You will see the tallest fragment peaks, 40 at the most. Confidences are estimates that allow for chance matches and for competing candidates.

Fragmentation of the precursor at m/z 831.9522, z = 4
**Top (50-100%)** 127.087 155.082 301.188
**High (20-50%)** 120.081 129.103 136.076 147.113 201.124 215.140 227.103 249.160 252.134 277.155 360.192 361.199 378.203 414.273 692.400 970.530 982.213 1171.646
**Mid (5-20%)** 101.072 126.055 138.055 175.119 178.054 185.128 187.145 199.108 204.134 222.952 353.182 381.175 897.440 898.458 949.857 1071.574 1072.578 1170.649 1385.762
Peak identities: y1 at 147.113 | y2 at 204.134 | y3 at 301.188 | y4 at 414.273 | b2 at 155.082 | b3 at 252.134 | b4 at 381.175 | y1-H2O at 129.103 | a2 at 127.087 | a4 at 353.182 | imm(Q) at 101.072
Candidate: GPPEPPPVQLELEDKDTLKGVDASNALVLPGK as its M+1 isotope (low)
Observed mass: 3323.780 Da (M+1 peak)

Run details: Source species: Homo sapiens. Sample details: material: colon tissue; method: LC-MS/MS, Q Exactive HF. The digest was prepared with trypsin. Fragmentation was carried out by HCD.